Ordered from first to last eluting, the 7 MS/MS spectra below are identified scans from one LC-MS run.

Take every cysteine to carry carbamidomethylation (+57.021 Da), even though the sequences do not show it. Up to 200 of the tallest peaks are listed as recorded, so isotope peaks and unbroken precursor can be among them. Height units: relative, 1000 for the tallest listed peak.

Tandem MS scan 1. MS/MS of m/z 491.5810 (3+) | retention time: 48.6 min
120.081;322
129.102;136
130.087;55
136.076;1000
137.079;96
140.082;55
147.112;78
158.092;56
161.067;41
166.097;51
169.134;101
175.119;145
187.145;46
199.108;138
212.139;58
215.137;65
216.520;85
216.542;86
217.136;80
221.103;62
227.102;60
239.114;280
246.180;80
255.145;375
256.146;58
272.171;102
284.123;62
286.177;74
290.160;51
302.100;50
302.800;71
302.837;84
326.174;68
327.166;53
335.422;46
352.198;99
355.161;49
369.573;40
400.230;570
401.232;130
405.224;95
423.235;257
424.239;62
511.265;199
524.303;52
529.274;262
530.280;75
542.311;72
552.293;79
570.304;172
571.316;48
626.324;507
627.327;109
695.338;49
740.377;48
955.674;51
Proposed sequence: HTLAFYNPEGAPR
ID confidence: 99%
Calculated monoisotopic mass: 1471.7208 Da
Residues whose order the peaks leave open: H1-T2, Y6-N7, G10-A11
Assignments: 120.081 imm(F), 136.076 imm(Y), 137.079 imm(Y) isotope, 158.092 y1-NH3, 175.119 y1, 187.145 int. TL-CO, 199.108 int. PE-CO, 215.137 int. TL, 221.103 b2-H2O, 227.102 int. PE, 239.114 b2, 255.145 y2-NH3, 256.146 y2-NH3 isotope, 272.171 y2, 284.123 int. PEG, 286.177 int. TLA, 352.198 b3, 355.161 int. PEGA, 400.230 y4, 401.232 y4 isotope, 405.224 b4-H2O, 423.235 b4, 424.239 b4 isotope, 511.265 y5-H2O, 529.274 y5, 530.280 y5 isotope, 542.311 a5, 552.293 b5-H2O, 570.304 b5, 626.324 y6, 627.327 y6 isotope

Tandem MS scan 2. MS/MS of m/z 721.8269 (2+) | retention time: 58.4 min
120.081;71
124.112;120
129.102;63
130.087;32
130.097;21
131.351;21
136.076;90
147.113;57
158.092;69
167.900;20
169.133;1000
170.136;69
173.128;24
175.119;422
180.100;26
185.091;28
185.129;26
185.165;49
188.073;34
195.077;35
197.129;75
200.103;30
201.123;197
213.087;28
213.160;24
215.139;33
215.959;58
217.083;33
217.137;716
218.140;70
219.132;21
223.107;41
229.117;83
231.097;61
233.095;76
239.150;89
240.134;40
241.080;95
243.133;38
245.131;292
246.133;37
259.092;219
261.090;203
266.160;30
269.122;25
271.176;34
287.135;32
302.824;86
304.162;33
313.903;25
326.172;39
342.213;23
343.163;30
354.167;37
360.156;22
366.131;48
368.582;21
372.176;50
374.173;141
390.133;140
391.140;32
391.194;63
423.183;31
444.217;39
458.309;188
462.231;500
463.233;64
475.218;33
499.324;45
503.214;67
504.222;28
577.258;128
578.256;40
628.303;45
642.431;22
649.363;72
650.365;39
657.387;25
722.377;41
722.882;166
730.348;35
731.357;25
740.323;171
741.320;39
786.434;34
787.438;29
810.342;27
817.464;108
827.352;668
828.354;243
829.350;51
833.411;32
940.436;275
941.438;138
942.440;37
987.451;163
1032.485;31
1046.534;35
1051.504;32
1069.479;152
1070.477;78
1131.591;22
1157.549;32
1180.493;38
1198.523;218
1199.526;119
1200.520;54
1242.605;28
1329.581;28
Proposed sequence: LMEEISYDASER
ID confidence: 99%
Calculated monoisotopic mass: 1441.6395 Da
Residues whose order the peaks leave open: L1-M2
Assignments: 136.076 imm(Y), 158.092 y1-NH3, 173.128 int. IS-CO, 175.119 y1, 201.123 int. IS, 215.139 int. EI-CO, 217.083 int. SE, 217.137 a2, 218.140 a2 isotope, 231.097 int. EE-CO, 233.095 int. ME-CO, 241.080 int. EE-H2O, 243.133 int. EI, 245.131 b2, 246.133 b2 isotope, 259.092 int. EE, 261.090 int. ME, 287.135 y2-NH3, 304.162 y2, 354.167 int. EEI-H2O, 366.131 int. SYD, 372.176 int. EEI, 374.173 b3, 390.133 int. MEE, 391.140 int. MEE isotope, 391.194 y3, 444.217 y4-H2O, 462.231 y4, 463.233 y4 isotope, 475.218 a4, 503.214 b4, 577.258 y5, 578.256 y5 isotope, 740.323 y6, 741.320 y6 isotope, 827.352 y7, 828.354 y7 isotope, 940.436 y8, 941.438 y8 isotope, 942.440 y8 2nd isotope, 1069.479 y9, 1070.477 y9 isotope, 1198.523 y10, 1199.526 y10 isotope, 1200.520 y10 2nd isotope

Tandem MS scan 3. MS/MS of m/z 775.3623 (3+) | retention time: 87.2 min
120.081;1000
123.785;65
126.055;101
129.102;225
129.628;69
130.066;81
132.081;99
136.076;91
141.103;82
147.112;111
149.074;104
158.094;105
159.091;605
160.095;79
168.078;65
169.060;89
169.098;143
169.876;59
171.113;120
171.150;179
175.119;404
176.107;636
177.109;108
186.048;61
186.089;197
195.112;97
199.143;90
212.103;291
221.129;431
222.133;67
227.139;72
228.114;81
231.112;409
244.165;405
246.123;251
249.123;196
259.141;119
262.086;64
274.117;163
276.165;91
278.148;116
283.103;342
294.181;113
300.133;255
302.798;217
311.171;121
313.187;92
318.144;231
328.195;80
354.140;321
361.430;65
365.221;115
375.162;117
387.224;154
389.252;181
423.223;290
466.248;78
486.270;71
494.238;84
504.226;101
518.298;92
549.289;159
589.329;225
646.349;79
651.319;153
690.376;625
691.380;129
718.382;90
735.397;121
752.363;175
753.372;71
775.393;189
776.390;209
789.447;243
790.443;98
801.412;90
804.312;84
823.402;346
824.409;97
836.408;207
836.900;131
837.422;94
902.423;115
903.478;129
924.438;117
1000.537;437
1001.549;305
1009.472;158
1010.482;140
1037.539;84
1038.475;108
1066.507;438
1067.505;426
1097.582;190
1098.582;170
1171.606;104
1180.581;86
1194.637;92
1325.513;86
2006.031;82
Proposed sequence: FTSWMGGDRDGNPNVTAEITR
ID confidence: 99%
Calculated monoisotopic mass: 2323.0651 Da
Residues whose order the peaks leave open: F1-T2, S3-M5, G6-D10, G11-N12
Assignments: 120.081 imm(F), 158.094 y1-NH3, 159.091 imm(W), 160.095 imm(W) isotope, 175.119 y1, 221.129 a2, 222.133 a2 isotope, 231.112 b2-H2O, 249.123 b2, 259.141 y2-NH3, 276.165 y2, 311.171 int. PNV, 318.144 b3-H2O, 375.162 int. TSW, 389.252 y3, 504.226 b4-H2O, 518.298 y4, 549.289 y10-NH3 2+, 589.329 y5, 690.376 y6, 691.380 y6 isotope, 789.447 y7, 790.443 y7 isotope, 836.408 y16 2+, 903.478 y8, 1000.537 y9, 1001.549 y9 isotope, 1038.475 y19 2+, 1171.606 y11
Likely co-fragmented peptide: VVNPPVEPPTTPPPAVSETTAPK (3+, m/z 775.75): 147.112 y1, 199.143 b2, 244.165 y2, 313.187 b3, 735.397 b7, 1097.582 y11, 1194.637 y12

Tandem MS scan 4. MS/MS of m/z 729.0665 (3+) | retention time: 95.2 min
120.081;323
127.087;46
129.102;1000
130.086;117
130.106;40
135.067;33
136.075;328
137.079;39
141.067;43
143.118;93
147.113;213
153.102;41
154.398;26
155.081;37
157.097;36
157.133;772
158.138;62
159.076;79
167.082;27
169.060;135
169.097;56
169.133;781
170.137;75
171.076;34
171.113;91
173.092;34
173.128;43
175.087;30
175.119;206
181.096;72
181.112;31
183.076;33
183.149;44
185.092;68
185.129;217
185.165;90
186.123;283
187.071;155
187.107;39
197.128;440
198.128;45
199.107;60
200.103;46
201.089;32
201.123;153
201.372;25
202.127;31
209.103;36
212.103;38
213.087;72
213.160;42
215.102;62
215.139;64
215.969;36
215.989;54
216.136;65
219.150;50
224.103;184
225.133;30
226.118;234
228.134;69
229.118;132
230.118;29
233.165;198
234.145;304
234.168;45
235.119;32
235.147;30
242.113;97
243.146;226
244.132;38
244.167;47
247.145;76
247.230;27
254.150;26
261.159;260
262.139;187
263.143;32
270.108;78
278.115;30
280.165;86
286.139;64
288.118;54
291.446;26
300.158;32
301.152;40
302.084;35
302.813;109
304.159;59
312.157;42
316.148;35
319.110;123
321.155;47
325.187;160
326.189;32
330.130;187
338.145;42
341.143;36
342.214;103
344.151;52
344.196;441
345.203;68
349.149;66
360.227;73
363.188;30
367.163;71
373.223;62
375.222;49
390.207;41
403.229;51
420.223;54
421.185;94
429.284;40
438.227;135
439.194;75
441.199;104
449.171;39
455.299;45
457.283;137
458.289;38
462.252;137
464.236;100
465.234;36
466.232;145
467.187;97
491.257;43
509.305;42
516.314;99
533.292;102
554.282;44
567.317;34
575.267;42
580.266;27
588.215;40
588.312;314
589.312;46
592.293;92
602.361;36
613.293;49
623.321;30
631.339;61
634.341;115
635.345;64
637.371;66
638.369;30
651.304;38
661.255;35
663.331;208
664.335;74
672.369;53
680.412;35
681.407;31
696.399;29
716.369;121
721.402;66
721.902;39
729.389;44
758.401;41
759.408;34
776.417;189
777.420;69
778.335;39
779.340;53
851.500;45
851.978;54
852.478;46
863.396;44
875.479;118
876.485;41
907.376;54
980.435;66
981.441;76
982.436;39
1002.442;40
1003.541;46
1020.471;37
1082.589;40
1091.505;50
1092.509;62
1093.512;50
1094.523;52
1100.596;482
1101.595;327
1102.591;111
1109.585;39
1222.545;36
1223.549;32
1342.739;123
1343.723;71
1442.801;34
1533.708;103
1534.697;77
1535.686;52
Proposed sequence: EGTPVFLVGGKPQVLAQTESK
ID confidence: 99%
Calculated monoisotopic mass: 2184.1790 Da
Residues whose order the peaks leave open: E1-G2, P4-L7, G9-K11
Assignments: 120.081 imm(F), 129.102 y1-H2O, 130.086 y1-NH3, 130.106 y1-H2O isotope, 147.113 y1, 159.076 a2, 169.060 b2-H2O, 173.092 y3-H2O 2+, 187.071 b2, 216.136 y2-H2O, 234.145 y2, 235.147 y2 isotope, 243.146 int. GGK, 270.108 b3-H2O, 288.118 b3, 301.152 int. AQT, 325.187 int. PQV, 326.189 int. PQV isotope, 342.214 int. VGGK, 344.196 int. PVF, 345.203 int. PVF isotope, 360.227 int. VFL, 363.188 y3, 367.163 b4-H2O, 457.283 int. PVFL, 458.289 int. PVFL isotope, 464.236 y4, 466.232 b5-H2O, 509.305 int. PQVLA, 575.267 y5-NH3, 592.293 y5, 613.293 b6-H2O, 663.331 y6, 664.335 y6 isotope, 721.402 y14 2+, 721.902 y14 2+ isotope, 758.401 y7-H2O, 759.408 y7-H2O isotope, 776.417 y7, 777.420 y7 isotope, 875.479 y8, 876.485 y8 isotope, 1003.541 y9, 1082.589 y10-H2O, 1100.596 y10, 1101.595 y10 isotope, 1102.591 y10 2nd isotope, 1342.739 y13

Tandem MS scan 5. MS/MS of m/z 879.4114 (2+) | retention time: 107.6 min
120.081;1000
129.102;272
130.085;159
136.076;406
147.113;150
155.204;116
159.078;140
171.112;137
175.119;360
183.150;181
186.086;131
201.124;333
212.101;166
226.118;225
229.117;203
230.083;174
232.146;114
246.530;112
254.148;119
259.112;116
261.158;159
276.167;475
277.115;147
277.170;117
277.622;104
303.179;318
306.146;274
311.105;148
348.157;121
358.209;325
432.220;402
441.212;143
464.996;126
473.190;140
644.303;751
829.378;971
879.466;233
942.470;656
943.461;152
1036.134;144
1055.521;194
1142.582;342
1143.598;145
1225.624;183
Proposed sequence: TGFYM(+15.99)SLIGQPDEQR
ID confidence: 99%
Calculated monoisotopic mass: 1756.8090 Da
Residues whose order the peaks leave open: T1-G2, Y4-M5, S6-L7, G9-Q10, P11-D12
Assignments: 120.081 imm(F), 136.076 imm(Y), 159.078 b2, 171.112 int. IG, 175.119 y1, 186.086 int. GQ, 201.124 int. SL, 226.118 int. QP, 303.179 y2, 306.146 b3, 311.105 int. YM(+15.99), 432.220 y3, 644.303 y5, 829.378 y7, 942.470 y8, 1142.582 y10, 1225.624 y11-CH4SO

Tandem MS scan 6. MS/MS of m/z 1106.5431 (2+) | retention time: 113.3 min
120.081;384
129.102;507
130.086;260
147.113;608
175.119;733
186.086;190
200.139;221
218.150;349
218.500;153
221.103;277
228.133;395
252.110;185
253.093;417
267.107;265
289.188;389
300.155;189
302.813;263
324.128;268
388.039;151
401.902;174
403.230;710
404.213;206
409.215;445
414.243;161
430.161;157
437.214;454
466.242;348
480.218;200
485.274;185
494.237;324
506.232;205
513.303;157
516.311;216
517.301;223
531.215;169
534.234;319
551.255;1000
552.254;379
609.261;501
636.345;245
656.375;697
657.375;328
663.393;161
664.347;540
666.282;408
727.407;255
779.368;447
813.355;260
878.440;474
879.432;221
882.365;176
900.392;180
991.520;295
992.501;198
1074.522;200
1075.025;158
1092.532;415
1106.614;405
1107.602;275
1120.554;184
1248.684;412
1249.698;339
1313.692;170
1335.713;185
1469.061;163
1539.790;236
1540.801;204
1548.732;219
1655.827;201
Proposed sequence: GAVEHDGFSPVEM(+15.99)IAPGVIDR
ID confidence: 99%
Calculated monoisotopic mass: 2211.0630 Da
Residues whose order the peaks leave open: G1-V3, E4-H5, P10-I14, P16-V18, I19-D20
Assignments: 120.081 imm(F), 175.119 y1, 200.139 a3, 228.133 b3, 403.230 y3, 466.242 a5, 485.274 y4-NH3, 494.237 b5, 609.261 b6, 656.375 y6, 657.375 y6 isotope, 666.282 b7, 727.407 y7, 813.355 b8, 882.365 b9-H2O, 900.392 b9
Likely co-fragmented peptide: LGEHNIDVLEGNEQFINAAK (2+, m/z 1106.06): 147.113 y1, 218.150 y2, 289.188 y3, 300.155 b3, 437.214 b4, 516.311 y5, 551.255 b5, 779.368 b7, 878.440 b8, 991.520 b9, 1548.732 b14

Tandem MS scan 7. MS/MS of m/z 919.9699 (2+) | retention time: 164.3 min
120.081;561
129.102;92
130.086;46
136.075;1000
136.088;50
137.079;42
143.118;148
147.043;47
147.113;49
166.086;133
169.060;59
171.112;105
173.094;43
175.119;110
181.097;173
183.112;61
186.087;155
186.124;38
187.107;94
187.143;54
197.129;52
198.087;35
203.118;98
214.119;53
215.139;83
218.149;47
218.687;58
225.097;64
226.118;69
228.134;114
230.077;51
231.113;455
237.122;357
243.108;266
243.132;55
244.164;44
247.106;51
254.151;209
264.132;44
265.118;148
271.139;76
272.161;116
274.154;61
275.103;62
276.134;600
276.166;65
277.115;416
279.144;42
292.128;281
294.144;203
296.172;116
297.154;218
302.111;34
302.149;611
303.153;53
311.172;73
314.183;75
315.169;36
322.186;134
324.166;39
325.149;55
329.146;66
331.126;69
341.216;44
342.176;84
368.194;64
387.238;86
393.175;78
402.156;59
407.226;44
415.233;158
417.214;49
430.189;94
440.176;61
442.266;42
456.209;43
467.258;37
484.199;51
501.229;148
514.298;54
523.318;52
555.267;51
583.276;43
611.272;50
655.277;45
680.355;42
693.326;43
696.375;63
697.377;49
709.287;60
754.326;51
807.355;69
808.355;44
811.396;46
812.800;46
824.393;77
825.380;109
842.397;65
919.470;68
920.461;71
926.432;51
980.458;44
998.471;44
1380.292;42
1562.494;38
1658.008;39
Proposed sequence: ANGVATDNVVGLGLTYQF
ID confidence: 90%
Calculated monoisotopic mass: 1837.9210 Da
Residues whose order the peaks leave open: A1-N2, A5-V9, V10-Y16
Assignments: 120.081 imm(F), 136.075 imm(Y), 137.079 imm(Y) isotope, 166.086 y1, 169.060 b2-NH3, 186.087 b2, 225.097 b3-H2O, 228.134 int. GVA, 243.108 b3, 254.151 int. VAT-H2O, 271.139 int. NGV, 272.161 int. VAT, 276.134 y2-H2O, 277.115 y2-NH3, 294.144 y2, 314.183 a4, 324.166 b4-H2O, 325.149 b4-NH3, 329.146 int. DNV, 331.126 int. TDN, 341.216 int. GLGL, 342.176 b4, 393.175 int. TYQ, 430.189 int. TDNV, 440.176 y3-NH3, 611.272 b7-H2O, 824.393 b9-H2O, 842.397 b9

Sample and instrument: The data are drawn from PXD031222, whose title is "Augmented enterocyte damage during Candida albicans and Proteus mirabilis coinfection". Species listed for the study: Candida albicans and Proteus mirabilis HI4320. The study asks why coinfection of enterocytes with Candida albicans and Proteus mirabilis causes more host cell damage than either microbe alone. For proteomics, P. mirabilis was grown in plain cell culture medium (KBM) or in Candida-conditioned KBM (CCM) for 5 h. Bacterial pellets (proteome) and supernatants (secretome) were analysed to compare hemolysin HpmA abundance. Sample conditions: strain: HI4320; medium: KBM cell culture medium; treatment: none (unconditioned medium); time: 5 h. Digestion: trypsin. Mass spectrometer used: Q Exactive HF.